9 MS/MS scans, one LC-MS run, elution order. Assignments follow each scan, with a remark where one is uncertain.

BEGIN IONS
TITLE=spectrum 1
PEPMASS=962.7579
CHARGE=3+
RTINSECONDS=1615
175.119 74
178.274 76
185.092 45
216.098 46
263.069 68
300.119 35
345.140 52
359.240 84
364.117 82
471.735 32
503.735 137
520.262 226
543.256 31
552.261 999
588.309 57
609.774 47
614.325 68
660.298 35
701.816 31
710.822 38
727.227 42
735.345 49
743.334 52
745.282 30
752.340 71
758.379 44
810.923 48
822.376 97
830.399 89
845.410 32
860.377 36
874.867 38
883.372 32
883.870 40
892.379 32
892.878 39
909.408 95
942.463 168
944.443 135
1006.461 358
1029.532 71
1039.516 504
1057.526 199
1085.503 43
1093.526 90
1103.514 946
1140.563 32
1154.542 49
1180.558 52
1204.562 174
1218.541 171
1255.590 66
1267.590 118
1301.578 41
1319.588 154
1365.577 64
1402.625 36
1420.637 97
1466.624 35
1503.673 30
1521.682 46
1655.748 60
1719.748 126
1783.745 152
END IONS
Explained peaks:
  175.12 y1
  359.24 y3
  588.31 y5
  735.35 y6
  822.38 y7
  909.41 y8
  1006.46 y9
  503.74 y9(2+)
  1103.51 y10
  552.26 y10(2+)
  1218.54 y11
  609.77 y11(2+)
  216.10 b2
  345.14 b3
  614.33 b5
  830.40 b7
  944.44 b8
  1057.53 b9
  1783.75 b15
  892.38 b15(2+)
  758.38 y7-CH4SO
  845.41 y8-CH4SO
  942.46 y9-CH4SO
  471.74 y9-CH4SO(2+)
  1085.50 y10-H2O
  543.26 y10-H2O(2+)
  1154.54 y11-CH4SO
  1039.52 b9-H2O
  520.26 b9-H2O(2+)
  883.37 b15-H2O(2+)
  883.87 b15-NH3(2+)
  1029.53 a9
  185.09 internal-PS
  892.88 b15(2+) M+1
Interpretation: TNEIRSENLMDTTM(+31.99)DPPSSM(+15.99)NDALR [90%]

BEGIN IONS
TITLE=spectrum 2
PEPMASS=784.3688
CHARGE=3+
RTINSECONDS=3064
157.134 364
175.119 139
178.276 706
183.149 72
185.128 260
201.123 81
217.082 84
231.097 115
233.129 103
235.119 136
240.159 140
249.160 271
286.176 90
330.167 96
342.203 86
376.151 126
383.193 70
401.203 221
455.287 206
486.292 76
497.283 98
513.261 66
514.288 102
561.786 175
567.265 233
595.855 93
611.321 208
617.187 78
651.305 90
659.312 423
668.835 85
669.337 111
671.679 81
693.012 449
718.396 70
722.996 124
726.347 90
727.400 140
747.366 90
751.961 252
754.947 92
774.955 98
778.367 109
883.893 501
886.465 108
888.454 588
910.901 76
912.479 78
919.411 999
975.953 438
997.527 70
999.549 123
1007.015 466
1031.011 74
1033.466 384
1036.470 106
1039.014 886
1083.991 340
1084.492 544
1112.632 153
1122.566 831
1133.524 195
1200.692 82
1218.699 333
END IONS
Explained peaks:
  175.12 y1
  888.45 y9
  513.26 y10(2+)
  1122.57 y11
  561.79 y11(2+)
  611.32 y12(2+)
  668.84 y13(2+)
  726.35 y14(2+)
  883.89 y17(2+)
  919.41 y18(2+)
  975.95 y19(2+)
  1033.47 y20(2+)
  1083.99 y21(2+)
  723.00 y21(3+)
  185.13 b2
  286.18 b3
  401.20 b4
  514.29 b5
  910.90 y18-NH3(2+)
  383.19 b4-H2O
  1036.47 b21-H2O(2+)
  157.13 a2
  486.29 a5
  778.37 parent-H2O(3+)
  217.08 internal-TD
  235.12 internal-PH
  330.17 internal-LTD
  669.34 y13(2+) M+1
  1084.49 y21(2+) M+1
Interpretation: ALTDLAD(-18.01)SMDDVPHPNASAVSSR [45%] / ALTDLADS(-18.01)MDDVPHPNASAVSSR [35%] / ALTDLADSMD(-18.01)DVPHPNASAVSSR [5%]

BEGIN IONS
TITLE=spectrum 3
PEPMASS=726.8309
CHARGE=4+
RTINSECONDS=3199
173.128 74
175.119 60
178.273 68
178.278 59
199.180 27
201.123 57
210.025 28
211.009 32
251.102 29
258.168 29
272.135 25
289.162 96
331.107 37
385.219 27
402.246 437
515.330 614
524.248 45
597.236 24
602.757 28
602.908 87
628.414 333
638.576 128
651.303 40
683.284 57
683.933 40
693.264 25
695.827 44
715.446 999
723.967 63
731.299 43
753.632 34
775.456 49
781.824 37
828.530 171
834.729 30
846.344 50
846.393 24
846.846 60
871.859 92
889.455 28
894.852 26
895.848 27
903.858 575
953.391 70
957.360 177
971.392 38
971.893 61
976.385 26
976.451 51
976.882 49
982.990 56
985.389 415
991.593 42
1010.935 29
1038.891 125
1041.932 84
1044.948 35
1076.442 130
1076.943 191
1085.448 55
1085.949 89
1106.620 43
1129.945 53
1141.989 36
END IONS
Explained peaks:
  175.12 y1
  289.16 y2
  402.25 y3
  515.33 y4
  258.17 y4(2+)
  628.41 y5
  715.45 y6
  828.53 y7
  991.59 y8
  1106.62 y9
  957.36 b15(2+)
  638.58 b15(3+)
  1038.89 b16(2+)
  272.14 y2-NH3
  385.22 y3-NH3
  1129.95 b18-H2O(2+)
  173.13 internal-LS-CO
  201.12 internal-LS
Interpretation: C(+57.02)C(+57.02)TKPESERM(+15.99)P(+15.99)C(+57.02)TEDYLSLILNR [20%] / C(+57.02)C(+57.02)TKP(+15.99)ESERM(+15.99)PC(+57.02)TEDYLSLILNR [15%]

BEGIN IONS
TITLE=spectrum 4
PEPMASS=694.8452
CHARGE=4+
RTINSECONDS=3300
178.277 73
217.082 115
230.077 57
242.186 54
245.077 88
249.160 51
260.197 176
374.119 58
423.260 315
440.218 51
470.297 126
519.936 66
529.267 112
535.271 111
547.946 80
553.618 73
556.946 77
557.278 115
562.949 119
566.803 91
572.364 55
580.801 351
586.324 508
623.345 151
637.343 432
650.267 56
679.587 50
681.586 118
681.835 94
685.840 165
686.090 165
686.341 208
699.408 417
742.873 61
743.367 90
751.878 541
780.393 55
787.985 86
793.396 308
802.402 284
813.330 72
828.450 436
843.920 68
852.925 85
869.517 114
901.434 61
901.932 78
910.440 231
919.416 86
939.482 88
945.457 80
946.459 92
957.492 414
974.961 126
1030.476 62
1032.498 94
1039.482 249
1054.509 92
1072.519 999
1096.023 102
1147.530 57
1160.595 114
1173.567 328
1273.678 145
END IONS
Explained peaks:
  260.20 y2
  423.26 y3
  586.32 y4
  699.41 y5
  828.45 y6
  957.49 y7
  1072.52 y8
  1173.57 y9
  242.19 b2
  470.30 b4
  1160.60 b9
  580.80 b9(2+)
  1273.68 b10
  637.34 b10(2+)
  751.88 b12(2+)
  802.40 b13(2+)
  535.27 b13(3+)
  852.93 b14(2+)
  910.44 b15(2+)
  974.96 b16(2+)
  1039.48 b17(2+)
  1096.02 b18(2+)
  939.48 y7-H2O
  1054.51 y8-H2O
  742.87 b12-H2O(2+)
  743.37 b12-NH3(2+)
  793.40 b13-H2O(2+)
  843.92 b14-H2O(2+)
  901.43 b15-H2O(2+)
  901.93 b15-NH3(2+)
  1030.48 b17-H2O(2+)
  217.08 internal-N(+0.98)T
  230.08 internal-NN(+0.98)
  245.08 internal-DE
  374.12 internal-DEE
  440.22 internal-LYY
Interpretation: KILDEREEFINN(+0.98)TTDEELYYIK [60%] / KILDEREEFIN(+0.98)NTTDEELYYIK [40%]

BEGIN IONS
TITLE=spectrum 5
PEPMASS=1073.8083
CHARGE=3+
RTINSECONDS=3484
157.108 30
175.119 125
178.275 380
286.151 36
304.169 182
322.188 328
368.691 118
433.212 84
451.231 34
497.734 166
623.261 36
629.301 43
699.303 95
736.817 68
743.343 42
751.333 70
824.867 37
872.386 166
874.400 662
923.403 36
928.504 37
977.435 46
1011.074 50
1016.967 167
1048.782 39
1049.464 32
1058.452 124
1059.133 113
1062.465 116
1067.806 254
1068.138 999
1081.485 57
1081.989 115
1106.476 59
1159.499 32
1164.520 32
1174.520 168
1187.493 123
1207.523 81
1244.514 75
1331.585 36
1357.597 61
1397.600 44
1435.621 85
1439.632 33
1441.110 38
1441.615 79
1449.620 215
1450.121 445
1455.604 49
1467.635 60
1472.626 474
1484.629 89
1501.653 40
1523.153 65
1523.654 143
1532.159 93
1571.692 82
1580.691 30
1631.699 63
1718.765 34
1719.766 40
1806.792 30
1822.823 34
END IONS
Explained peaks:
  175.12 y1
  322.19 y2
  451.23 y3
  304.17 y4(2+)
  368.69 y5(2+)
  433.21 y6(2+)
  497.73 y7(2+)
  1501.65 y11
  751.33 y11(2+)
  824.87 y12(2+)
  874.40 y13(2+)
  1016.97 y16(2+)
  1081.49 y17(2+)
  1174.52 y19(2+)
  1331.59 y22(2+)
  1467.64 y25(2+)
  1532.16 y26(2+)
  286.15 b2
  629.30 b6
  743.34 b7
  872.39 b8
  1058.45 b10
  1187.49 b11
  1244.51 b12
  1357.60 b13
  1472.63 b14
  736.82 b14(2+)
  1571.69 b15
  1718.77 b16
  1449.62 b25(2+)
  1523.15 b26(2+)
  157.11 y1-H2O
  977.44 y7-NH3
  1106.48 y8-NH3
  1207.52 y9-NH3
  1397.60 y10-NH3
  699.30 y10-NH3(2+)
  1484.63 y11-NH3
  1631.70 y12-NH3
  923.40 y14-NH3(2+)
  1523.65 y26-NH3(2+)
  1455.60 b14-NH3
  1441.11 b25-NH3(2+)
  1159.50 a11
  1067.81 parent-H2O(3+)
  1068.14 parent-NH3(3+)
  1081.99 y17(2+) M+1
  1441.62 b25-NH3(2+) M+1
  1450.12 b25(2+) M+1
  1719.77 b16 M+1
Interpretation: REGNTANEGEEGLDVFSW(+3.99)TEEEEREFR [90%]

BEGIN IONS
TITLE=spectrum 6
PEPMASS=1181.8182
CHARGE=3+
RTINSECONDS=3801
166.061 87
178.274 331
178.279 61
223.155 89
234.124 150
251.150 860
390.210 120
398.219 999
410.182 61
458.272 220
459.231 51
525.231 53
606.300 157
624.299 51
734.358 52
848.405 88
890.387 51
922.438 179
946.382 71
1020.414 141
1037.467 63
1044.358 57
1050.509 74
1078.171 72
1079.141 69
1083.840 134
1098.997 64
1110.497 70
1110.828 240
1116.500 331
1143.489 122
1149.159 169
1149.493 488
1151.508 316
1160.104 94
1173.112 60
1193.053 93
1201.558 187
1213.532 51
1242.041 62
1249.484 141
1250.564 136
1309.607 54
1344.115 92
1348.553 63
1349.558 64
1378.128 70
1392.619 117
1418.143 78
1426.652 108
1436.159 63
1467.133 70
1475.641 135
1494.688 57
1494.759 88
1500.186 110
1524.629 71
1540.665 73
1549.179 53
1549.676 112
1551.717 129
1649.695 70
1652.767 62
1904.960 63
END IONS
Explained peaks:
  390.21 y3
  1020.41 y8
  1249.48 y10
  1348.55 y11
  1649.70 y14
  251.15 b2
  398.22 b3
  1044.36 b8
  459.23 y4-H3PO4
  606.30 y5-H3PO4
  734.36 y6-H3PO4
  922.44 y8-H3PO4
  1037.47 y9-H3PO4
  1151.51 y10-H3PO4
  1494.69 y13-H3PO4
  1551.72 y14-H3PO4
  1652.77 y15-H3PO4
  1201.56 y22-H3PO4(2+)
  1242.04 y22-NH3(2+)
  1524.63 y27-H3PO4(2+)
  946.38 b8-H3PO4
  1099.00 b20-H3PO4(2+)
  1213.53 b22-H3PO4(2+)
  223.16 a2
  1149.16 parent-H3PO4(3+)
  1149.49 parent-H3PO4(3+) M+1
  1349.56 y11 M+1
Interpretation: LHFPS(+79.97)S(+79.97)SQPHVSNSQTGPFVNDSTQFS(+79.97)SQR [50%] / LHFPSS(+79.97)S(+79.97)QPHVSNSQTGPFVNDSTQFS(+79.97)SQR [20%] / LHFPS(+79.97)SS(+79.97)QPHVSNSQTGPFVNDSTQFS(+79.97)SQR [15%]

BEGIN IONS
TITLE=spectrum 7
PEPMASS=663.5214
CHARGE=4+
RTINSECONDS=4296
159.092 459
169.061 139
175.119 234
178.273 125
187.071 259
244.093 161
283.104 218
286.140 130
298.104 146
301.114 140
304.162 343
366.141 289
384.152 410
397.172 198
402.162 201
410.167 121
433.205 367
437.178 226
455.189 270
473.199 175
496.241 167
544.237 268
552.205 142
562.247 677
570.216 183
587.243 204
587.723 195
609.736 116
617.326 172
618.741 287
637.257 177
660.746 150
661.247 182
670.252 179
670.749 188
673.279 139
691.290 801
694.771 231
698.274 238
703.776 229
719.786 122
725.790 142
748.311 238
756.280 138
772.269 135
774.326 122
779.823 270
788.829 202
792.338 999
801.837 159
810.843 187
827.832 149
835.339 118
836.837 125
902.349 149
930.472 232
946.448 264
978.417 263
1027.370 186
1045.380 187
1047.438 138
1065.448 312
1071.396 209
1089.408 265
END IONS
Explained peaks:
  175.12 y1
  304.16 y2
  433.21 y3
  562.25 y4
  691.29 y5
  792.34 y6
  978.42 y7
  1065.45 y8
  725.79 y11(2+)
  810.84 y13(2+)
  187.07 b2
  301.11 b3
  402.16 b4
  473.20 b5
  587.24 b6
  902.35 b9
  544.24 y4-H2O
  673.28 y5-H2O
  774.33 y6-H2O
  1047.44 y8-H2O
  801.84 y13-H2O(2+)
  169.06 b2-H2O
  283.10 b3-H2O
  384.15 b4-H2O
  455.19 b5-H2O
  570.22 b6-NH3
  698.27 b7-H2O
  756.28 b8-NH3
  1071.40 b11-NH3
  244.09 internal-NE
  159.09 imm W
Interpretation: EGNTANEGEEGLDVFSWTEEEER with an aluminium ion in place of three protons (+23.958 Da); the site is not settled [90%]

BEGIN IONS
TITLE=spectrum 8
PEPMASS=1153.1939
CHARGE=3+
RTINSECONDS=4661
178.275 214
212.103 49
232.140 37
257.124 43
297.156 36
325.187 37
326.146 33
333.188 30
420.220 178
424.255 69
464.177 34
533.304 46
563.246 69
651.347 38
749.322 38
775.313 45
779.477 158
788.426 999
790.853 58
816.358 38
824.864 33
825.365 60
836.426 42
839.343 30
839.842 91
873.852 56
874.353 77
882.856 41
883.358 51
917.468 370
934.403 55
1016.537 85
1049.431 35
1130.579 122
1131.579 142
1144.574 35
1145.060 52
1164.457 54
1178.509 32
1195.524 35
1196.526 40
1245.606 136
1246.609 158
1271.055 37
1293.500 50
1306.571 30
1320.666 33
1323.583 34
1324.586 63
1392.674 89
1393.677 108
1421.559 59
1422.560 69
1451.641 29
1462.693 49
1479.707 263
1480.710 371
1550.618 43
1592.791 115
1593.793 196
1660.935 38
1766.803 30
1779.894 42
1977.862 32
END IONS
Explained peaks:
  232.14 y2
  333.19 y3
  420.22 y4
  533.30 y5
  788.43 y8
  917.47 y9
  1016.54 y10
  1130.58 y11
  1245.61 y12
  1392.67 y13
  1479.71 y14
  1592.79 y15
  325.19 b3
  424.26 b4
  749.32 b7
  934.40 b9
  1049.43 b10
  1164.46 b11
  1293.50 b12
  1421.56 b13
  1462.69 y14-NH3
  651.35 b7-H3PO4
  836.43 b9-H3PO4
  1195.52 b12-H3PO4
  1323.58 b13-H3PO4
  1451.64 b14-H3PO4
  212.10 internal-PN
  257.12 internal-QQ
  464.18 internal-SFDN
  1131.58 y11 M+1
  1196.53 b12-H3PO4 M+1
  1246.61 y12 M+1
  1324.59 b13-H3PO4 M+1
  1393.68 y13 M+1
  1422.56 b13 M+1
  1480.71 y14 M+1
  1593.79 y15 M+1
Interpretation: LPNVS(+79.97)SAGQDDEQQQSVISFDNVEPGTISTGR picked at isotope +2 [55%] / LPNVSS(+79.97)AGQDDEQQQSVISFDNVEPGTISTGR picked at isotope +2 [40%]

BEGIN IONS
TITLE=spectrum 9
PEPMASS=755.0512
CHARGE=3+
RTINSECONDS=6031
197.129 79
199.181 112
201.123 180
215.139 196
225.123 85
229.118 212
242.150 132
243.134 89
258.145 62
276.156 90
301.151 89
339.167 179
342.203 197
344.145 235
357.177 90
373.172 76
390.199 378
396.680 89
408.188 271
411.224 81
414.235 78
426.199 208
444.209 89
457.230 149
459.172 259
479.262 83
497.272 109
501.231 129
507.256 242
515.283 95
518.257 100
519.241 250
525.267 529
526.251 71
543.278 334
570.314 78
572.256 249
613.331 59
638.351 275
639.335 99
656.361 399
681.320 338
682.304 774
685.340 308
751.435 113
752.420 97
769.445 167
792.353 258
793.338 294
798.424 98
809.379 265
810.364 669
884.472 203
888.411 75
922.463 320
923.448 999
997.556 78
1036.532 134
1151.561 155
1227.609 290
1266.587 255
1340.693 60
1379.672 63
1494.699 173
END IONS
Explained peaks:
  276.16 y2
  390.20 y3
  519.24 y4
  682.30 y5
  810.36 y6
  923.45 y7
  1036.53 y8
  1151.56 y9
  1266.59 y10
  1379.67 y11
  1494.70 y12
  243.13 b2
  357.18 b3
  444.21 b4
  543.28 b5
  656.36 b6
  769.45 b7
  884.47 b8
  997.56 b9
  1227.61 b11
  1340.69 b12
  258.15 y2-H2O
  373.17 y3-NH3
  501.23 y4-H2O
  792.35 y6-H2O
  793.34 y6-NH3
  396.68 y6-H2O(2+)
  225.12 b2-H2O
  339.17 b3-H2O
  426.20 b4-H2O
  525.27 b5-H2O
  526.25 b5-NH3
  638.35 b6-H2O
  639.34 b6-NH3
  751.44 b7-H2O
  752.42 b7-NH3
  215.14 a2
  515.28 a5
  201.12 internal-ID-CO
  229.12 internal-ID
  242.15 internal-LQ
  301.15 internal-NSV
  342.20 internal-IID
  344.15 internal-DLD
  414.24 internal-LNSV
  457.23 internal-IDLD
  459.17 internal-DLDD
Interpretation: ELNSVIIDLDDILQYQ(+0.98)NEK [85%] / ELNSVIIDLDDILQ(+0.98)YQNEK [10%]

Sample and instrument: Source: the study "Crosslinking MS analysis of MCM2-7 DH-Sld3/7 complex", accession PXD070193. The origin of the sample is Saccharomyces cerevisiae. Digestion: trypsin. Analysis was carried out on Orbitrap Fusion Lumos.